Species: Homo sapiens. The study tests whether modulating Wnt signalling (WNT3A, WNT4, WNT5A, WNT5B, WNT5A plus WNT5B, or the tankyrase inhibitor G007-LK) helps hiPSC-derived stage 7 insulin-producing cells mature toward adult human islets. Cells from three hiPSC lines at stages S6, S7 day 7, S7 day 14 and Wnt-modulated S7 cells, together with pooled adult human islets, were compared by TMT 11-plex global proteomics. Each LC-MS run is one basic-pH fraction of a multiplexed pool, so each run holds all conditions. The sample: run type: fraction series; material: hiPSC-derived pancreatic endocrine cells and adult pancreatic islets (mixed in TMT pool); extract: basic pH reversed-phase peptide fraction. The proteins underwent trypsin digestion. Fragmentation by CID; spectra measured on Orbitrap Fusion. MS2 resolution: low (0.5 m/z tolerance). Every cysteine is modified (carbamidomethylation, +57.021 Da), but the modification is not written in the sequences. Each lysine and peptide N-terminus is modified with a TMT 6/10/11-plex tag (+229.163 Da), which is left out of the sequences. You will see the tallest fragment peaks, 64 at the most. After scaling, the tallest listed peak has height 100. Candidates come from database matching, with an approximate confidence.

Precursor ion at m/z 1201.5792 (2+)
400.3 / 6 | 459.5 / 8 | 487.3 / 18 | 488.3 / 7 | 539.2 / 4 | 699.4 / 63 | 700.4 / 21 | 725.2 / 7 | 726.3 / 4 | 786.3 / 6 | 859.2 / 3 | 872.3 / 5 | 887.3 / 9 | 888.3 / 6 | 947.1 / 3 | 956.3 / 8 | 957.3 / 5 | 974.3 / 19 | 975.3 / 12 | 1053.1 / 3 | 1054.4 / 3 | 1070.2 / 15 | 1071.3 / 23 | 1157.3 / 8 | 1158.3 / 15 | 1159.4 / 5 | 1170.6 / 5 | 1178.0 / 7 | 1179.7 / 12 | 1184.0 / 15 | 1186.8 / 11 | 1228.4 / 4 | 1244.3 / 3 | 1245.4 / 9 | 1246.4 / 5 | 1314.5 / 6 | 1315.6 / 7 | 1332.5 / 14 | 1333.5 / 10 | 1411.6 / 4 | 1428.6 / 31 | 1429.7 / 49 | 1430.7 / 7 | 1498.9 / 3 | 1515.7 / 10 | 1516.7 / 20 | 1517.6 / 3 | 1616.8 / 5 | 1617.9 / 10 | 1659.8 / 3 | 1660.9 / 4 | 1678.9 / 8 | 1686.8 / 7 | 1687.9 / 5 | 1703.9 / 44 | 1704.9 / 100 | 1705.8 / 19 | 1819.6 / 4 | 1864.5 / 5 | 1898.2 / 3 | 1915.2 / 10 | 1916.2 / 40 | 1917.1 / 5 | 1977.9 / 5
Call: LGSPDSTSPSSSPTFWNYSR (almost certain)
Molecular formula: C103[13C]4H157N26[15N]O36; Error: +2.1 ppm; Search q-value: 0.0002; Organism: Homo sapiens; Precursor neutral mass: 2401.144 Da
Identified fragments:
- 539.2: y4
- 725.2: y5
- 872.3: y6
- 1070.2: y8
- 1157.3: y9
- 1244.3: y10
- 1428.6: y12
- 1515.7: y13
- 1616.8: y14
- 1703.9: y15
- 1916.2: y17
- 400.3: b2
- 487.3: b3
- 699.4: b5
- 786.3: b6
- 887.3: b7
- 974.3: b8
- 1071.3: b9
- 1158.3: b10
- 1245.4: b11
- 1332.5: b12
- 1429.7: b13
- 1977.9: b17
- 1315.6: b12-NH3
- 1659.8: b15-H2O
- 956.3: b8-H2O or y7-NH3
- 488.3: b3 M+1
- 700.4: b5 M+1
- 726.3: y5 M+1
- 888.3: b7 M+1
- 975.3: b8 M+1
- 1159.4: b10 M+1
- 1246.4: b11 M+1
- 1333.5: b12 M+1
- 1430.7: b13 M+1
- 1917.1: y17 M+1